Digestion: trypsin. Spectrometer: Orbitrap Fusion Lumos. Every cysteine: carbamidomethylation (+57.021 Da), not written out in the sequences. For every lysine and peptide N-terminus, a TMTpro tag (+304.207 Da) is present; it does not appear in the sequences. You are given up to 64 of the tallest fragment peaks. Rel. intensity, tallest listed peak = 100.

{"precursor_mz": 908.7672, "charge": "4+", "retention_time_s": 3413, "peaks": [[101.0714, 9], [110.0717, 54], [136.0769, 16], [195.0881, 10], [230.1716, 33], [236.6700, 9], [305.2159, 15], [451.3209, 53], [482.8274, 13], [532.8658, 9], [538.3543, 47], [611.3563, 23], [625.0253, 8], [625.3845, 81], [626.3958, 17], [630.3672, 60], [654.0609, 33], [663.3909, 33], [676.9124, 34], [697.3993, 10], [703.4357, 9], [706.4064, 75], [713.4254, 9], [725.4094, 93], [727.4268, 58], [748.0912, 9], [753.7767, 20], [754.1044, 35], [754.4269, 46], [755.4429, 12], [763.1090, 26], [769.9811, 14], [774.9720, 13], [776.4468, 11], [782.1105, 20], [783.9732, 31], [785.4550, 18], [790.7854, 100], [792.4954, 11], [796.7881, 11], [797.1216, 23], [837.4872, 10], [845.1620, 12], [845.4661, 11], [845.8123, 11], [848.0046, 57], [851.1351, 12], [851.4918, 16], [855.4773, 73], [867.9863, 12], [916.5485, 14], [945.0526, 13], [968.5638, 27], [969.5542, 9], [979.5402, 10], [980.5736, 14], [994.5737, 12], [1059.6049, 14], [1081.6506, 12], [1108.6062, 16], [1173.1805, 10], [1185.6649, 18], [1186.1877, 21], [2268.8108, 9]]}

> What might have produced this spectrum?
KLNVSSDTIQHGVEGLTYLLTESSK (almost certain, 99%)

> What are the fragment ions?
{"451.3209": "y1+", "538.3543": "y2+", "625.3845": "y3+", "754.4269": "y4+", "855.4773": "y5+", "968.5638": "y6+", "1081.6506": "y7+", "482.8274": "b3++", "676.9124": "b7++", "727.4268": "b8++", "783.9732": "b9++", "848.0046": "b10++", "611.3563": "b11+++", "945.0526": "b12++", "630.3672": "b12+++", "994.5737": "b13++", "663.3909": "b13+++", "706.4064": "b14+++", "725.4094": "b15+++", "763.1090": "b16+++", "796.7881": "b17+++", "851.1351": "b18+++", "774.9720": "b9-H2O++", "1185.6649": "b17-H2O++", "195.0881": "internal HG", "101.0714": "immonium Q", "110.0717": "immonium H", "136.0769": "immonium Y", "305.2159": "intact tag", "797.1216": "b17+++ isotope"}

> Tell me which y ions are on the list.
y1, y2, y3, y4, y5, y6 and y7.

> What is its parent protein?
COMM domain-containing protein 2 (Commd2, Q8BXC6), residues 50 to 74.

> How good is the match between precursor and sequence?
By calculation the m/z is 908.7645, which means an error of +2.9 ppm.

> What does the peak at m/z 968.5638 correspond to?
The signal at m/z 968.5638 corresponds to y6+, namely the last 6 residues (LTESSK), charge 1+.